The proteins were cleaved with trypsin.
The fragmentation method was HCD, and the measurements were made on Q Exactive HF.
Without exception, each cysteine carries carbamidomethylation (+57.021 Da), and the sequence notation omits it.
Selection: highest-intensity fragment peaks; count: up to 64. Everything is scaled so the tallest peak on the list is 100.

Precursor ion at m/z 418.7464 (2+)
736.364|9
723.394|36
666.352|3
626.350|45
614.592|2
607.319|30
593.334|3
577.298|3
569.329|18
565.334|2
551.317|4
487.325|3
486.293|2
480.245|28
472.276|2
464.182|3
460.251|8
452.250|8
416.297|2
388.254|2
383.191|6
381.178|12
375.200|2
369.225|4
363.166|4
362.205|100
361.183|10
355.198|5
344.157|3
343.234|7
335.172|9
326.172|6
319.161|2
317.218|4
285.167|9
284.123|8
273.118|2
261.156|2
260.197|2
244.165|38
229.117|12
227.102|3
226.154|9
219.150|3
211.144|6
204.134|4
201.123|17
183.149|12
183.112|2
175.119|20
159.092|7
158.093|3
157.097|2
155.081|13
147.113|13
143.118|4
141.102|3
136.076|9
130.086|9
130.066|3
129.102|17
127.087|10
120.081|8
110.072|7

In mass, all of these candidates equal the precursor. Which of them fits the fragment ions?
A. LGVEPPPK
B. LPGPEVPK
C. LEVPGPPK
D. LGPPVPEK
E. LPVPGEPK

(B)

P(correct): 99%
Annotated peaks: int(PG-CO) at 127.087 | y1-H2O at 129.102 | y1-NH3 at 130.086 | y1 at 147.113 | int(PG) at 155.081 | a2 at 183.149 | int(EV-CO) at 201.123 | b2 at 211.144 | y2-H2O at 226.154 | int(PE) at 227.102 | int(EV) at 229.117 | y2 at 244.165 | int(GPE) at 284.123 | y5++ at 285.167 | int(PEV) at 326.172 | y3 at 343.234 | y7++ at 362.205 | int(PGPE) at 381.178 | int(GPEV) at 383.191 | y4 at 472.276 | int(PGPEV) at 480.245 | y5-H2O at 551.317 | a6 at 565.334 | y5 at 569.329 | int(PGPEVP) at 577.298 | b6 at 593.334 | y6 at 626.350